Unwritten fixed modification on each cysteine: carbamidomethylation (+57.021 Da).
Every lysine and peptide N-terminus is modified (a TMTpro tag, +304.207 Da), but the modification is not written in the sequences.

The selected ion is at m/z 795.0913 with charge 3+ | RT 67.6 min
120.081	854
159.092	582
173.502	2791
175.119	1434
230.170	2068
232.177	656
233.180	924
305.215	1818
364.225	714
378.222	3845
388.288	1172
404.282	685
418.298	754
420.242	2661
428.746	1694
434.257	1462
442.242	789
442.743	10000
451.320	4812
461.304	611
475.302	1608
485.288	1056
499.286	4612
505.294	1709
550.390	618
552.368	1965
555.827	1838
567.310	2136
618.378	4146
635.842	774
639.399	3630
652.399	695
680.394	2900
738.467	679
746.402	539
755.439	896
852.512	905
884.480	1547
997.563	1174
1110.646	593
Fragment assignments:
m/z 305.215: tag ion
m/z 378.222: b4++
m/z 434.257: b1+
m/z 442.743: b5++
m/z 451.320: y1+
m/z 499.286: b6++
m/z 505.294: b2+
m/z 552.368: y2+
m/z 555.827: b7++
m/z 618.378: b3+
m/z 635.842: b8++
m/z 639.399: y3+
m/z 738.467: y4+
m/z 755.439: b4+
m/z 852.512: y5+
m/z 884.480: b5+
m/z 997.563: b6+
m/z 1110.646: b7+
Best candidate: EALHELLCCTNVSTK
How sure: 0.99
PTMs: only the fixed ones
Error: -0.5 ppm
Intensity explained: 62%
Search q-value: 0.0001

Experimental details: Taxon: Rattus norvegicus. Proteins were digested with trypsin. Instrument: Orbitrap Fusion; fragmentation: HCD.